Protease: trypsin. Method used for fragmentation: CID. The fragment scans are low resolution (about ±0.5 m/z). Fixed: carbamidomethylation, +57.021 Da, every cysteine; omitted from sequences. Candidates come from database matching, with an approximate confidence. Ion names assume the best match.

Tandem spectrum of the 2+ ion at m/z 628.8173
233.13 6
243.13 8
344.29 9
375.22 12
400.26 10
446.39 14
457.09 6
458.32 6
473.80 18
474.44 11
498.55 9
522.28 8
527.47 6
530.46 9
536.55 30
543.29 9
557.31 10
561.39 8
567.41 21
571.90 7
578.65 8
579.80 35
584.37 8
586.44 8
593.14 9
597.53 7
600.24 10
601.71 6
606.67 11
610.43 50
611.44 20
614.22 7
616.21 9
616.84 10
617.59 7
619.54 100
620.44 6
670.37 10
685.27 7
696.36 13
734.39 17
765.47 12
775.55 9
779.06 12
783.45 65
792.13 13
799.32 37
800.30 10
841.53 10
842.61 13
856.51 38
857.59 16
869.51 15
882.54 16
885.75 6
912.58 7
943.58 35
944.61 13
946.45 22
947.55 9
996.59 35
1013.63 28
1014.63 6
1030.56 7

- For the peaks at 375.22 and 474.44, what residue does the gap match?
  The distance between the peaks is 99.22, which fits the residue mass of valine (V), 99.07.

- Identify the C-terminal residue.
  Arginine (R).

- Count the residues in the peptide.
  Residue count: 11.

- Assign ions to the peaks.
  567.41 is y5; 696.36 is y6; 783.45 is y7; 882.54 is y8; 996.59 is y9; 375.22 is b3; 474.44 is b4; 561.39 is b5; 765.47 is y7-H2O; 543.29 is b5-H2O; 233.13 is a2; 446.39 is a4; 619.54 is p-H2O^2+

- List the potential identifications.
  - FLNVSEGTAYR - firm